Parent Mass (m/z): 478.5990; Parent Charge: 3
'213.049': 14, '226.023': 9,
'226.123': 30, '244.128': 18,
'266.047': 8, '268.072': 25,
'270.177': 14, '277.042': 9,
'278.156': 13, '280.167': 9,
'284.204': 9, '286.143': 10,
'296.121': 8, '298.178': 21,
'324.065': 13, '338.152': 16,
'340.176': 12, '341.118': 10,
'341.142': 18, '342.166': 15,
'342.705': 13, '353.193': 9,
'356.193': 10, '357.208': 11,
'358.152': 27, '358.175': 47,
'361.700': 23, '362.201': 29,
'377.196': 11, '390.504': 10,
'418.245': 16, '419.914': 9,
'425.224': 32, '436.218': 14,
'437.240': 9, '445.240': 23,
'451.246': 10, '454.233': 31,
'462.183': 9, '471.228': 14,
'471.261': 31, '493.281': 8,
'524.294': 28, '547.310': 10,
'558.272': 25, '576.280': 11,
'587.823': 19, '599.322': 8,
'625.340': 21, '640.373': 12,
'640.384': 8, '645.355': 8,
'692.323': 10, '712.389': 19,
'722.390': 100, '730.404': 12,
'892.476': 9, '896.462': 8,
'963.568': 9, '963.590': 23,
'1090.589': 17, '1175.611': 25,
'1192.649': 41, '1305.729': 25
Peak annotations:
278.156 → y(2)
425.224 → y(3)
524.294 → y(4)
625.340 → y(5)
722.390 → y(6)
361.700 → y(6)++
418.245 → y(7)++
963.568 → y(8)
1192.649 → y(10)
1305.729 → y(11)
356.193 → b(4)
471.228 → b(5)
599.322 → b(6)
712.389 → b(7)
1175.611 → y(10)-NH3
587.823 → y(10)-H2O++
892.476 → b(9)-H2O
280.167 → PTV-H2O internal
298.178 → PTV internal
358.175 → NDK internal
471.261 → INDK internal
Top candidate: GAINDKLPTVFMK
Match probability: 0.99
Modified residues: none | Molecular formula: C65H108N16O18S | Monoisotopic mass: 1432.7748 Da | Error: +0.2 ppm | Explained intensity: 46% | Bonds covered: 10 of 12 | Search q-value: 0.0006 | Protein: Cytochrome b termination protein 1 (CBT1, P36038) | Protein positions: 93-105 | Protein's organism: Saccharomyces cerevisiae | Order not shown by the fragments: G1-A2, M12-K13

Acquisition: Organism of origin: Saccharomyces cerevisiae. Sample details: material: mitochondria. Proteolysis was carried out with trypsin. Tandem mass spectra were obtained on impact II. Fragment m/z values are singly charged equivalents where a charge could be assigned, and as recorded otherwise.